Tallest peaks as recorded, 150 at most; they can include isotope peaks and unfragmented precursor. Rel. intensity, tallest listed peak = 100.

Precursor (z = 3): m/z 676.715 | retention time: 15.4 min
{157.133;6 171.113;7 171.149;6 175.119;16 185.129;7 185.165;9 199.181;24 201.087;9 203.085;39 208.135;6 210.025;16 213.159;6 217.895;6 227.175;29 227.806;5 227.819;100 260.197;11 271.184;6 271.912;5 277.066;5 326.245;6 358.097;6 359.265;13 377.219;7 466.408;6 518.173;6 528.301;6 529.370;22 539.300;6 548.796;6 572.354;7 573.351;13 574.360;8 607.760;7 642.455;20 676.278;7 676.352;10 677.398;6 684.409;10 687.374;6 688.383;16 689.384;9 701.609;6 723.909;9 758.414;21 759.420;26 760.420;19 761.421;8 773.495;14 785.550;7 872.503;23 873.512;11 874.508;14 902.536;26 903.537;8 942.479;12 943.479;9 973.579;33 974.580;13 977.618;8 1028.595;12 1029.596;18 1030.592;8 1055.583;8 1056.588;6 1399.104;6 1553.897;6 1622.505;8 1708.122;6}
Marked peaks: 973.579: y9 | 227.175: b2 | 902.536: y8 | 199.181: a2 | 529.370: y5 | 642.455: y6 | 773.495: y7 | 974.580: y9+i | 359.265: y3 | 942.479: b9 | 260.197: y2 | 943.479: b9+i | 903.537: y8+i | 326.245: b3
Possible peptides:
1. ILVVDDDTALAEMIGIVLK (confidence 0.99)
Formula: C91H158N20O29S; Share of listed intensity explained: 28%; Bond coverage: 10 of 18; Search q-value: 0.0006; Precursor neutral mass: 2027.123 Da

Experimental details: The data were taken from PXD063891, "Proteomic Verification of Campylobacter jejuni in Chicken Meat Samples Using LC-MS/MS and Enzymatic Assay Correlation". Experimental condition: material: bacterial colonies isolated from retail chicken meat; medium: selective agar, microaerobic, 37 °C; extract: whole-cell lysate, in-gel trypsin digest. Digestion was done with trypsin. The data come from Orbitrap Exploris 240.